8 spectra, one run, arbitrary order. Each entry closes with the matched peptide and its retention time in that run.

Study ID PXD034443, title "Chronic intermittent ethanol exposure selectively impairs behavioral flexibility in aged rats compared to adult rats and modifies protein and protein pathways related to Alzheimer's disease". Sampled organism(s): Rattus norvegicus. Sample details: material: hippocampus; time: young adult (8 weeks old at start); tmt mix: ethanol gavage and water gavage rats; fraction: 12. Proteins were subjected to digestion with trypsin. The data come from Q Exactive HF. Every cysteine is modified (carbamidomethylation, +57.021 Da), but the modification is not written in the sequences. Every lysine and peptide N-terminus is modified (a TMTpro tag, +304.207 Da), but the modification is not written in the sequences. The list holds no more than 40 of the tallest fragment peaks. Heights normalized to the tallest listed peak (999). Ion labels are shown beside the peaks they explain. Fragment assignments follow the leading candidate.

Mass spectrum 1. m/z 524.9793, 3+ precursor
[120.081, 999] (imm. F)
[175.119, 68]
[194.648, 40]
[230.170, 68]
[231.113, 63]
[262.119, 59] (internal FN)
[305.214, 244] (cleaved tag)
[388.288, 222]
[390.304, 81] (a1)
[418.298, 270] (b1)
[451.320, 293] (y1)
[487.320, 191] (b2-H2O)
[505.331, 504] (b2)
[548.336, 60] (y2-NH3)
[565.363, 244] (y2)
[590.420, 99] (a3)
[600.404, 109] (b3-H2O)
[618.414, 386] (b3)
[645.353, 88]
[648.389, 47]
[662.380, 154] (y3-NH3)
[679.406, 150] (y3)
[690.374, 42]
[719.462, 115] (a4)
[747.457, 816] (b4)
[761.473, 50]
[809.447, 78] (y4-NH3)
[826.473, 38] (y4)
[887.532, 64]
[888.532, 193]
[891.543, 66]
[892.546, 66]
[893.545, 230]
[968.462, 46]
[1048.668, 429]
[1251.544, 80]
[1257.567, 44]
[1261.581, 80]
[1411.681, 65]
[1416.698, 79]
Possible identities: {"ISLEFNNK": "very strong"}
Elution time: 72.9 minutes

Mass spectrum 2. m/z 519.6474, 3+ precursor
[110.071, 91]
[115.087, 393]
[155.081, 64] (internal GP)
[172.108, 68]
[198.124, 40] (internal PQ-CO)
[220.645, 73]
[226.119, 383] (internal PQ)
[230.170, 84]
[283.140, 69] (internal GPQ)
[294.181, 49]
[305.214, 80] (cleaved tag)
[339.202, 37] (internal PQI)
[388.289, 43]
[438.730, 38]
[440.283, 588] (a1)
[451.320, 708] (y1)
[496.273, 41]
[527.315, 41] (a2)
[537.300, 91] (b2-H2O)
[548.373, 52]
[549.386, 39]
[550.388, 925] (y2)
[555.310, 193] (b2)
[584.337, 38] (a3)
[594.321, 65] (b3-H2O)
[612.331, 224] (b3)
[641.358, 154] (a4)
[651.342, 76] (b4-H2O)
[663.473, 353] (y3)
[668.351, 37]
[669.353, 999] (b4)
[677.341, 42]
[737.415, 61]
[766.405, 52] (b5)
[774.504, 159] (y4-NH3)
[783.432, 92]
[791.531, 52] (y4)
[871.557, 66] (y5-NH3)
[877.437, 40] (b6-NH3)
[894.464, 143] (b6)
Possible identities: {"YSGGPQIVK": "very strong"}
Elution time: 42.5 minutes

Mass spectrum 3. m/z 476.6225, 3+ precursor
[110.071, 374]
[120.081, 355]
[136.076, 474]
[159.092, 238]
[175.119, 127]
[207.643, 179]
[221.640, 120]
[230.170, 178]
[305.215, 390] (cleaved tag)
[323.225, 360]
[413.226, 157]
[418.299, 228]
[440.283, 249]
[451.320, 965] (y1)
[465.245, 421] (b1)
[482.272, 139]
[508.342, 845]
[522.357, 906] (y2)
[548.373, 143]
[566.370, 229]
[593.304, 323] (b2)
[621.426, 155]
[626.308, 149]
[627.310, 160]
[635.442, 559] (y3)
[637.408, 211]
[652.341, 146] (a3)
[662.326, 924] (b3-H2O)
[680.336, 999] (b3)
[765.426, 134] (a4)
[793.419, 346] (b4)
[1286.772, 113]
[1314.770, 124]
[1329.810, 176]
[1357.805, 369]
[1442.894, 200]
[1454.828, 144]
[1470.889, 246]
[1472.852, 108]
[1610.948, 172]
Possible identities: {"CQSILAK": "strong"}
Elution time: 55.3 minutes

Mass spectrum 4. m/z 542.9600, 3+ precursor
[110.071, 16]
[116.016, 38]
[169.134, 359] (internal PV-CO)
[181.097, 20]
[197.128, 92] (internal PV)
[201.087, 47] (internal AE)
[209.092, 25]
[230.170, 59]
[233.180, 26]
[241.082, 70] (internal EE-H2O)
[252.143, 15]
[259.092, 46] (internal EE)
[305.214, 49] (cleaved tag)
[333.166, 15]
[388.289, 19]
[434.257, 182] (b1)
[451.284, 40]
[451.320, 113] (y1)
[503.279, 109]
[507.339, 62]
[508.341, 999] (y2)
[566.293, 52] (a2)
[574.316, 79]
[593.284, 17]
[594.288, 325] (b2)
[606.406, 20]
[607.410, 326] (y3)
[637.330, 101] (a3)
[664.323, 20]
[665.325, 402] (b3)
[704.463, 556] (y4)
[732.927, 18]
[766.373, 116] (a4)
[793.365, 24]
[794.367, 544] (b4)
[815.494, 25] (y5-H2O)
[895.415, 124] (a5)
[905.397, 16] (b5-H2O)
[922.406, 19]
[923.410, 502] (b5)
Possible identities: {"ECAEEPVGK": "very strong"}
Elution time: 41.6 minutes

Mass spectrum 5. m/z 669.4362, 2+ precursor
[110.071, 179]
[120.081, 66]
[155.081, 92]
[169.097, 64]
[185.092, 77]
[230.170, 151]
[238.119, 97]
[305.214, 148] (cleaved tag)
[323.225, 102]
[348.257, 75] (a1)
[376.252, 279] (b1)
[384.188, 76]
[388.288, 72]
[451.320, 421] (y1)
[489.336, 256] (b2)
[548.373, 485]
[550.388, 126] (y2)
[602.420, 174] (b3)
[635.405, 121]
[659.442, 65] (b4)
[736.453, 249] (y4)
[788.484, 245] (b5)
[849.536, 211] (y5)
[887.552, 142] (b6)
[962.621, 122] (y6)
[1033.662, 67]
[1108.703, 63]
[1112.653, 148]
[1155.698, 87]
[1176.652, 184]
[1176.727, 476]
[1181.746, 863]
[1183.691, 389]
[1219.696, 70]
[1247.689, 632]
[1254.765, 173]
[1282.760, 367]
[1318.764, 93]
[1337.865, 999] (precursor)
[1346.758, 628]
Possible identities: {"AILGEVK": "very strong"}
Elution time: 66.6 minutes

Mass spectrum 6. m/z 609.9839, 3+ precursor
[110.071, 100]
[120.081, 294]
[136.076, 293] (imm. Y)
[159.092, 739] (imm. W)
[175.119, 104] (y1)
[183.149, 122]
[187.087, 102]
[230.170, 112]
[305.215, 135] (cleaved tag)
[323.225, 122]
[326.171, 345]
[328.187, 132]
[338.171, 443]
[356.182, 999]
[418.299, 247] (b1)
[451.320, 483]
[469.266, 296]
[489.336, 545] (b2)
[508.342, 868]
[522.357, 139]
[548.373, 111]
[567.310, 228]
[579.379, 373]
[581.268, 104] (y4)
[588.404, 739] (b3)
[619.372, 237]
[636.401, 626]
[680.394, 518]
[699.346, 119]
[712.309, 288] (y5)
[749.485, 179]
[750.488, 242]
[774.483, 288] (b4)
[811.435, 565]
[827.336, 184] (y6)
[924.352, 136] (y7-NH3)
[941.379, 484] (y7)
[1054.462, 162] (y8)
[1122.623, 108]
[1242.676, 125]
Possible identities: {"LAVWLNDMENYR": "very strong"}
Elution time: 95.3 minutes

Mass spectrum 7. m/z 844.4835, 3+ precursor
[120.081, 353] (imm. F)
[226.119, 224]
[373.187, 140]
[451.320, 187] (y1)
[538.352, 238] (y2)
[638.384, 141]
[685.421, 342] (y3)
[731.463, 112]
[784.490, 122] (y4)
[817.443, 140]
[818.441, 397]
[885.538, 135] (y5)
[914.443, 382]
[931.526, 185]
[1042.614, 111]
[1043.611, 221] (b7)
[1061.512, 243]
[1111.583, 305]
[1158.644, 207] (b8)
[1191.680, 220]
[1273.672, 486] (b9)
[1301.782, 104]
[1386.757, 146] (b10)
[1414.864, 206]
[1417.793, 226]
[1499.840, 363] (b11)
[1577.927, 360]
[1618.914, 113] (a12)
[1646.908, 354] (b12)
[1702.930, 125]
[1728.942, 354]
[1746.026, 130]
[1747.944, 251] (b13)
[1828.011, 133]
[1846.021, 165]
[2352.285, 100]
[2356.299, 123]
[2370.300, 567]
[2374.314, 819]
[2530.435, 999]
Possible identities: {"TLGVRPDDDLLFTVFSK": "very strong"}
Elution time: 95.1 minutes

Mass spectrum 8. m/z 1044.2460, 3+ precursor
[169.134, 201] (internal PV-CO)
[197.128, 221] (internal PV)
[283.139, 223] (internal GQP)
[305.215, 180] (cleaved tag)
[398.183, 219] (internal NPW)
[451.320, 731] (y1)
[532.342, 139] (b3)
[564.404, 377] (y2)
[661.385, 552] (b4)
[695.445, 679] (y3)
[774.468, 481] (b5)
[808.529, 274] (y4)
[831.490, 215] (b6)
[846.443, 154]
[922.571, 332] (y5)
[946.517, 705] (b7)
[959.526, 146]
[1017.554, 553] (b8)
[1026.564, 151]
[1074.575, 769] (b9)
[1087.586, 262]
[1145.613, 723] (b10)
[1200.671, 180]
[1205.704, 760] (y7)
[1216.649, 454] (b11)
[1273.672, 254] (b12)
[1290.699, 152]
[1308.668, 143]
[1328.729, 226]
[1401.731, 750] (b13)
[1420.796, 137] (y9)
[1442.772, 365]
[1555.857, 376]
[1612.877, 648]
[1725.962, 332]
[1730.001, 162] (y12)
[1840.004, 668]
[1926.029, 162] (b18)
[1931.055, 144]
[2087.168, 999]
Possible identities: {"GGLELGDAGAAGQPVLTNPWNIMIK": "very strong"}
Elution time: 101.0 minutes